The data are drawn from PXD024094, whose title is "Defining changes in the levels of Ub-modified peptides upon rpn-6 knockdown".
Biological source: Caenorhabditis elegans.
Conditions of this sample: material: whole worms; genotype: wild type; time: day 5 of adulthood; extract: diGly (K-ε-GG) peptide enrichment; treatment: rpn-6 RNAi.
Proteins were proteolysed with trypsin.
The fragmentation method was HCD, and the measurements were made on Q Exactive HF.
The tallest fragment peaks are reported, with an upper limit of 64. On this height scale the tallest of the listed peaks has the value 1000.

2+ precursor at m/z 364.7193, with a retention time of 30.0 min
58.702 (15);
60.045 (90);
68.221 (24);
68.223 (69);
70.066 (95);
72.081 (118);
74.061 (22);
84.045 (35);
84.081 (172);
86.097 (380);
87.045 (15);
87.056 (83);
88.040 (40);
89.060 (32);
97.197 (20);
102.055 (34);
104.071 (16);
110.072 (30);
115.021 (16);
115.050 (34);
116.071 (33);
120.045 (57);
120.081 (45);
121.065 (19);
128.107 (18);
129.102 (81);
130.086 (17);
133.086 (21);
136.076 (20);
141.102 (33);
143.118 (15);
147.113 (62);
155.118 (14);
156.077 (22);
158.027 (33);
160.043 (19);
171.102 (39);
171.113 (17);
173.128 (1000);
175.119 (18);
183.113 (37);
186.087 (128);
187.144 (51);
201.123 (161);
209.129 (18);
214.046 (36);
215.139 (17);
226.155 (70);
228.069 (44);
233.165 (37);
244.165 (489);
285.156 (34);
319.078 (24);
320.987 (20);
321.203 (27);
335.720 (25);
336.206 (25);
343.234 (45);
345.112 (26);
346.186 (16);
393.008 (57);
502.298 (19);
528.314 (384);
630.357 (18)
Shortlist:
1. SLGQVPK, probability 0.95
Calculated mass: 727.4228 Da
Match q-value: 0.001
Protein: Dihydrolipoyl dehydrogenase, mitochondrial (dld-1, O17953)
Location: 194-200
Protein's organism: Caenorhabditis elegans
Neutral mass: 727.424 Da
Cleavage: one end was not made by the enzyme
Assignments: {"173.128": "a2", "244.165": "y2", "528.314": "y5", "86.097": "imm L/I", "84.081": "imm K-NH3", "201.123": "b2", "186.087": "internal GQ", "72.081": "imm V", "70.066": "imm P", "60.045": "a1", "129.102": "y1-H2O", "226.155": "y2-H2O", "147.113": "y1", "343.234": "y3", "183.113": "b2-H2O", "84.045": "imm Q-NH3", "285.156": "internal GQV", "321.203": "y6^2", "130.086": "y1-NH3", "171.113": "internal LG", "143.118": "internal LG-CO"}